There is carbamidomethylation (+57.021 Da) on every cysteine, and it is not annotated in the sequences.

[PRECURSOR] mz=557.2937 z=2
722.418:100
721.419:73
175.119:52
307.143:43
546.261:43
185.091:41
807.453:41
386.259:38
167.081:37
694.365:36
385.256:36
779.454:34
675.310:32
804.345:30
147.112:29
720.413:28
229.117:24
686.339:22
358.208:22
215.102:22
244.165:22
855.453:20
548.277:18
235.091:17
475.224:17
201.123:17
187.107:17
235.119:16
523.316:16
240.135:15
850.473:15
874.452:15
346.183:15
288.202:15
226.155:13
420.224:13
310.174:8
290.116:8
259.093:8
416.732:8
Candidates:
1. HRDLTALCK | 90%
Mods: only the fixed ones
Precursor error: -2.9 ppm
Backbone bonds with an ion: 3 of 8
Protein: Lysine-specific histone demethylase 1A (KDM1A, O60341)
Residues: 484-492
Observed mass: 1112.573 Da
Residues the ladder does not order: H1-A6
Marked peaks: y1 at 147.112, y2 at 307.143, y3 at 420.224, b6 at 694.365, b7 at 807.453, y2-NH3 at 290.116, a7 at 779.454

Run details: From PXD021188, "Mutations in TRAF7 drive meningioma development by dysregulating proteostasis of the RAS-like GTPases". The biological material was derived from Homo sapiens. Sample conditions: material: primary meningeal cells; extract: tryptic digest, total proteome. Protein digestion was performed with trypsin. Recorded on Q Exactive HF.